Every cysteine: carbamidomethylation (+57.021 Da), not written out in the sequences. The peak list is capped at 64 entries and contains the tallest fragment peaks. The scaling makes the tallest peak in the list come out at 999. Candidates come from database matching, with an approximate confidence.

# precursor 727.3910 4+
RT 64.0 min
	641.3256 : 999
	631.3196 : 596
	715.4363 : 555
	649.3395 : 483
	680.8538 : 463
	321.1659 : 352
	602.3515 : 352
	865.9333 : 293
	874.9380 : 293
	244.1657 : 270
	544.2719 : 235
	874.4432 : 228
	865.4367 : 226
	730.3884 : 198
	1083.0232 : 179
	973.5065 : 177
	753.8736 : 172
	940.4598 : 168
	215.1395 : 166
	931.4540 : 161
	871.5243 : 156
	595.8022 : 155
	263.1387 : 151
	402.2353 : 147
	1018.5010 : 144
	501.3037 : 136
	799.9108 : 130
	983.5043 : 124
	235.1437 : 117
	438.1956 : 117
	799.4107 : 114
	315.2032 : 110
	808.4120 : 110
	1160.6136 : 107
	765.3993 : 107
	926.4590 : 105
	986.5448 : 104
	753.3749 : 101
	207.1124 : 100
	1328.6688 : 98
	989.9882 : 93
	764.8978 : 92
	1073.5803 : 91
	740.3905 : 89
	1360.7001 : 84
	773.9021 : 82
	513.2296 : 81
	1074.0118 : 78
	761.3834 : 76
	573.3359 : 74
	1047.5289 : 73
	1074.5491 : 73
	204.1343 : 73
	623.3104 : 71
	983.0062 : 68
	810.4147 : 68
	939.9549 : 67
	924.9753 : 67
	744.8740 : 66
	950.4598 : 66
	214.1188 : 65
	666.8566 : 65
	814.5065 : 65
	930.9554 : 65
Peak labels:
| m/z | ion |
|---|---|
| 215.1395 | LT internal |
| 235.1437 | a2 |
| 244.1657 | y2 |
| 263.1387 | b2 |
| 315.2032 | y3 |
| 402.2353 | y4 |
| 501.3037 | y5 |
| 595.8022 | b10++ |
| 602.3515 | y6 |
| 631.3196 | b11++ |
| 680.8538 | b12++ |
| 715.4363 | y7 |
| 730.3884 | b13++ |
| 764.8978 | b14-H2O++ |
| 765.3993 | b14-H2O++ iso1 |
| 773.9021 | b14++ |
| 808.4120 | b15-H2O++ |
| 814.5065 | y8 |
| 871.5243 | y9 |
| 986.5448 | y10 |
| 1018.5010 | b19++ |
| 1073.5803 | y11 |
| 1160.6136 | y12 |
| 1360.7001 | b12 |
Assignment: YVLPHTHDLNAVVSSLSSDGVLTVSAPK, 90%
Molecular formula: C129H208N34O42 | Monoisotopic mass: 2905.5185 Da | Precursor error: +5.6 ppm | Share of listed intensity explained: 42% | Cleavages seen: 17 of 27 | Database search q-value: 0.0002
Probably co-isolated: EIGLEQVLHGEHYIEMVGEVPPQDGK/4 at m/z 726.61, with y2 204.1343, y5 544.2719, y6 641.3256, y7 740.3905, y9 926.4590

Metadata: Sample organism: Psylliodes chrysocephalus. Whole bodies of four females pooled, urea/thiourea extraction, chloroform/methanol precipitation, trypsin digestion in RapiGest, C18 StageTip cleanup; nano-LC reversed phase on Q Exactive HF, data-dependent top-10 HCD, label-free quantification in MaxQuant. Experimental condition: material: whole body, adult females (pool of 4). The proteins were cleaved with trypsin. Method used for fragmentation: HCD.